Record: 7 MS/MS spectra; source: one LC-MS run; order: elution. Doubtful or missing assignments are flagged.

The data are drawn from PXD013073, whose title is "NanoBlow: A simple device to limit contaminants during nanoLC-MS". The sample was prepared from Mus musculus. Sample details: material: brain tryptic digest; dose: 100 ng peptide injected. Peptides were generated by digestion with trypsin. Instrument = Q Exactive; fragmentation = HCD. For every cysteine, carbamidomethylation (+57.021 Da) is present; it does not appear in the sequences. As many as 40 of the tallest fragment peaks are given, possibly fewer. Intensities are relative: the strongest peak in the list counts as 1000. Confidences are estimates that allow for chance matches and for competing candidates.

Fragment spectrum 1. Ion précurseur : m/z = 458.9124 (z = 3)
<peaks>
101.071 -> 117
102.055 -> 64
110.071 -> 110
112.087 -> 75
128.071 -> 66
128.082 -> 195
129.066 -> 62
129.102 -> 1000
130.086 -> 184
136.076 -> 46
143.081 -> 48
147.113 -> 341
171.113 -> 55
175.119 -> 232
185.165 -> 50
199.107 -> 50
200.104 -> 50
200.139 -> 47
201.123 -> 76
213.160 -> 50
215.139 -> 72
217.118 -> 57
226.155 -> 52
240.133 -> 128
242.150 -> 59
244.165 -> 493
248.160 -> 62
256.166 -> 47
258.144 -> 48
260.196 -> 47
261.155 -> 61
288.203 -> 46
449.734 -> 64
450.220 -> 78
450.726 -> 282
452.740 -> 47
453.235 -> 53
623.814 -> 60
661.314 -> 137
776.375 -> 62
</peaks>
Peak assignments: no ion series assigned
Shortlist: no reliable match
Measured neutral mass: 1373.715 Da

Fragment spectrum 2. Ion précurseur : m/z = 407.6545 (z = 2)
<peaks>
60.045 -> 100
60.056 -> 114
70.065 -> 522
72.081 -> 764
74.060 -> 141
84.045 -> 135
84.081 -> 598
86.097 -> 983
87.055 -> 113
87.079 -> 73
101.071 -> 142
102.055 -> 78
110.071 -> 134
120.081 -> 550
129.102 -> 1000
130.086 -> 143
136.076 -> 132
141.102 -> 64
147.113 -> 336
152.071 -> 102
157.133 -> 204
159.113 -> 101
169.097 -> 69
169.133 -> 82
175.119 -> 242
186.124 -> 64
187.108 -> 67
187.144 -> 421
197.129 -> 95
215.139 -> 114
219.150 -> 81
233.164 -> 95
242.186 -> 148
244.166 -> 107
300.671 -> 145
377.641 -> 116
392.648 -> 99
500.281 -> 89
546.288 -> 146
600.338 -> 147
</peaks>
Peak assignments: no ion series assigned
Shortlist: none found
Measured neutral mass: 813.294 Da

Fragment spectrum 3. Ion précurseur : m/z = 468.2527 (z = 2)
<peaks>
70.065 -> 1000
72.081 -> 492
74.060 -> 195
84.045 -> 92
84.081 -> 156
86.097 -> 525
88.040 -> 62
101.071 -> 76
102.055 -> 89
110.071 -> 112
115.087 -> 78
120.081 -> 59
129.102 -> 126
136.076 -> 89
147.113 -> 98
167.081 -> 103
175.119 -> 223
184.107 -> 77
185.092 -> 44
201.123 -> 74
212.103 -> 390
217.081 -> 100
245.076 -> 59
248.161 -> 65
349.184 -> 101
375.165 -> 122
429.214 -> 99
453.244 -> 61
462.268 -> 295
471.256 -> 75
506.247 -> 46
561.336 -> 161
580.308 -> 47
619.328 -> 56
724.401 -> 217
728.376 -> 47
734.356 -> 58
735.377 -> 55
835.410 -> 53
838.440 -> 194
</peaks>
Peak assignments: no ion series assigned
Shortlist: no peptide assigned
Measured neutral mass: 934.491 Da

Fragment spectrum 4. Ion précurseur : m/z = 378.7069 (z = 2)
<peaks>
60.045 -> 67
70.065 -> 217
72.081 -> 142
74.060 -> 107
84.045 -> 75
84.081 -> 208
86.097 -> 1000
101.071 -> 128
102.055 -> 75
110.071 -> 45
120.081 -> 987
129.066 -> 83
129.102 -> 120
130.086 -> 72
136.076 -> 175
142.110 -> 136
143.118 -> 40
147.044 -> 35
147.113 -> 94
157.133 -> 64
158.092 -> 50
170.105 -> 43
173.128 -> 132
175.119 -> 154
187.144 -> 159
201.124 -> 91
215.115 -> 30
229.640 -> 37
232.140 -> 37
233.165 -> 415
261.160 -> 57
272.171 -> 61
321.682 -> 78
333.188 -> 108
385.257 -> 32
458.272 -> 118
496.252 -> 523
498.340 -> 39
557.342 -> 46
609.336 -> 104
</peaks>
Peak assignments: no ion series assigned
Shortlist: none found
Measured neutral mass: 755.399 Da

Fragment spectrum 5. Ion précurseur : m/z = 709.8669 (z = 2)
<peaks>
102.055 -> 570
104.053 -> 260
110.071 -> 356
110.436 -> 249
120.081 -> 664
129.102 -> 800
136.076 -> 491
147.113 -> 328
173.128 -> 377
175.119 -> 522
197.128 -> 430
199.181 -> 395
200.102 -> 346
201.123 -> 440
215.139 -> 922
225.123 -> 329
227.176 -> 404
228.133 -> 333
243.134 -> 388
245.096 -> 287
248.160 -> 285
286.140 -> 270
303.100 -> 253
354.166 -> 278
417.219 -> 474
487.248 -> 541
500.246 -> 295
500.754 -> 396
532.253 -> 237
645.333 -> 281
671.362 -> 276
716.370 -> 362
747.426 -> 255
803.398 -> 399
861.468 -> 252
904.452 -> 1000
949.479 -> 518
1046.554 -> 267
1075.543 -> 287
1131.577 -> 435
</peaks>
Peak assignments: no ion series assigned
Shortlist: no confident match
Measured neutral mass: 1417.719 Da

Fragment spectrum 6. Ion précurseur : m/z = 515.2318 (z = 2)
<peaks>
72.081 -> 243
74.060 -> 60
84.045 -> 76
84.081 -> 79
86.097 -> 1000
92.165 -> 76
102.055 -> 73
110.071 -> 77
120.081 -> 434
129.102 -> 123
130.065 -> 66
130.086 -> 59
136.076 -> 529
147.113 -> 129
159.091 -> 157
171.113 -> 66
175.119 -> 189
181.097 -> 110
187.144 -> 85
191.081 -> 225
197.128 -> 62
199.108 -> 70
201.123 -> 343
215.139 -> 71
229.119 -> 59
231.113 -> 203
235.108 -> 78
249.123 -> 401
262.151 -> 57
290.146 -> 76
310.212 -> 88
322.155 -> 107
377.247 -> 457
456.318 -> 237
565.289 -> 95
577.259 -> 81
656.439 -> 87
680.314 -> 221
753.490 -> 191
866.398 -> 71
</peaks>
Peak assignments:
- Imm-F, 120.081
- Imm-Y, 136.076
- Imm-W, 159.091
- y1, 175.119
- a2, 322.155
- y4, 565.289
- y5, 680.314
- y6, 866.398
Shortlist:
1) YWDGWFR, probability 0.85
Mods: none | Calculated monoisotopic mass: 1028.4505 Da | Mass error: -1.4 ppm | Bond coverage: 4 of 6 | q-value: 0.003 | Species: Mus musculus | Measured neutral mass: 1028.449 Da | Residues the ladder does not order: G4-F6

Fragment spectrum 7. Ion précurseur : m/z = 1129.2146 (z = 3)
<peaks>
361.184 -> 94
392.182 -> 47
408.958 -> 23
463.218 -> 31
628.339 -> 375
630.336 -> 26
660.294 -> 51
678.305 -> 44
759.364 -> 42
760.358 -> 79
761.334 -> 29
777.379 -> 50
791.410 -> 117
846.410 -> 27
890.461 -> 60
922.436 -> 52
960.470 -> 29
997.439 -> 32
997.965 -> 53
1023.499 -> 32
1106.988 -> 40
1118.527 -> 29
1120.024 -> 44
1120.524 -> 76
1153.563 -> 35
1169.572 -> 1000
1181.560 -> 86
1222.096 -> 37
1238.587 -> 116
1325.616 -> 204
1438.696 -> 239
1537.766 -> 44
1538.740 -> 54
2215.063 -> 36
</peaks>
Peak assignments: no ion series assigned
Shortlist: unknown
Measured neutral mass: 3384.622 Da